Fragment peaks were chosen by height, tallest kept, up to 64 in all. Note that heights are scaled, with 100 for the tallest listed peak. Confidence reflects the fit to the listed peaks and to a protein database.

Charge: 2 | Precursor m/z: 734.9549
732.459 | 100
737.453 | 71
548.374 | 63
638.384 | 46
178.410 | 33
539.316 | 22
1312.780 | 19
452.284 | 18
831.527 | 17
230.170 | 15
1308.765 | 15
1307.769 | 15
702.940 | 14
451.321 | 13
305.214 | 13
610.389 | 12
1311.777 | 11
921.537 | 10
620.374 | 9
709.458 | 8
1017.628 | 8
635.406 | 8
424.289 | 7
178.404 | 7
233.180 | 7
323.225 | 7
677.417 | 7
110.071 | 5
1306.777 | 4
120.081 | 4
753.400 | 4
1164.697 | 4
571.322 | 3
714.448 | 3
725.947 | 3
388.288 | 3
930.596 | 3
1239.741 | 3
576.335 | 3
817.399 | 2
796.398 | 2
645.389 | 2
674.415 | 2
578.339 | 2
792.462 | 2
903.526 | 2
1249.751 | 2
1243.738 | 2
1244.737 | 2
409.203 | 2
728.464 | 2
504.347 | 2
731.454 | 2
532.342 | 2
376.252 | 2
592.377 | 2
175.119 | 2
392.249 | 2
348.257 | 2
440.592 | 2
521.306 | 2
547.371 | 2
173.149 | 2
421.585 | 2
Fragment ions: 451.32 is y(1); 548.37 is y(2); 635.41 is y(3); 732.46 is y(4); 831.53 is y(5); 930.60 is y(6); 1017.63 is y(7); 452.28 is b(1); 539.32 is b(2); 638.38 is b(3); 737.45 is b(4); 921.54 is b(6); 714.45 is y(4)-H2O; 521.31 is b(2)-H2O; 620.37 is b(3)-H2O; 903.53 is b(6)-H2O; 424.29 is a(1); 610.39 is a(3); 709.46 is a(4); 725.95 is prec-H2O++; 120.08 is immonium F; 305.21 is cleaved tag
Shortlist:
#1 [TMTpro]-FSVVPSPK[TMTpro] | 0.99
Chemical formula: C57[13C]14H115N11[15N]4O17; Backbone bonds with an ion: 7 of 7; Observed mass: 1467.895 Da; Termini: one end was not made by the enzyme

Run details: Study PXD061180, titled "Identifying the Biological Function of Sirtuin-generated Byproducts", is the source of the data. Organism: Homo sapiens. Sample conditions: strain: HCT116; material: cell lysate; extract: soluble fraction after 48-58 °C heat gradient; multiplexed treatments: water control, O-acetyl-ADP-ribose, ADP-ribose, nicotinamide, NAD, AMP (1 mM each). The proteins were cleaved with trypsin. The fragmentation method was HCD, and the measurements were made on Orbitrap Fusion Lumos.